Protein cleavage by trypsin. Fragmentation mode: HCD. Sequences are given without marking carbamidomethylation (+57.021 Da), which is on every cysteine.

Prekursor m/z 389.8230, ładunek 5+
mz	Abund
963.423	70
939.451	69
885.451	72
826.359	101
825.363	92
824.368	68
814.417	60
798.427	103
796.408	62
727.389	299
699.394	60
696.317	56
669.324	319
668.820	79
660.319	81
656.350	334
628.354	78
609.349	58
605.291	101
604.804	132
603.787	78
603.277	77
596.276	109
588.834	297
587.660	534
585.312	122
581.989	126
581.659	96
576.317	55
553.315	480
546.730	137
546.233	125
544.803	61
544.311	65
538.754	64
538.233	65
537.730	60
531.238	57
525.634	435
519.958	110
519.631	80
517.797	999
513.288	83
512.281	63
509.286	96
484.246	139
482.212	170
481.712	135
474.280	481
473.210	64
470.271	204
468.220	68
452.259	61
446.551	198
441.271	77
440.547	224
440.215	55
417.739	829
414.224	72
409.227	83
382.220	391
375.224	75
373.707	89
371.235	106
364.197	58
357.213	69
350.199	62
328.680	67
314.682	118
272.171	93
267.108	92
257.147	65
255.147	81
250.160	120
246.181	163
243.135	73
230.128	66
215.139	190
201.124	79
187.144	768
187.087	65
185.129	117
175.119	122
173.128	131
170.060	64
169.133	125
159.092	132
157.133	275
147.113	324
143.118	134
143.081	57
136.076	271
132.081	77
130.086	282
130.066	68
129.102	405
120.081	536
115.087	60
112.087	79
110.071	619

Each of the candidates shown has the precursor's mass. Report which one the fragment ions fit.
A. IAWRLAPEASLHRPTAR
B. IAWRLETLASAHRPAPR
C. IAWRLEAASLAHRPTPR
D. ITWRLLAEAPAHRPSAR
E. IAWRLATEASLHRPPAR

C, namely IAWRLEAASLAHRPTPR.

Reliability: 0.98
Peak identities: {"517.80": "y9^2", "417.74": "y7^2", "110.07": "imm(H)", "587.66": "y15^3", "474.28": "y8^2", "553.32": "y10^2", "525.63": "y14^3", "382.22": "y6^2", "588.83": "y11^2", "157.13": "a2", "470.27": "y4", "215.14": "internal LE-CO", "159.09": "imm(W)", "173.13": "internal SL-CO", "585.31": "internal WRLE", "175.12": "y1", "185.13": "b2", "509.29": "y9-NH3^2", "272.17": "y2", "373.71": "y6-NH3^2", "409.23": "y7-NH3^2", "255.15": "y6^3", "201.12": "internal SL", "112.09": "imm(R-NH3)", "243.14": "internal LE", "414.22": "internal AWR", "544.31": "y10-H2O^2", "452.26": "y4-H2O", "544.80": "y10-NH3^2", "115.09": "internal AA-CO", "609.35": "y5-NH3", "143.08": "internal AA"}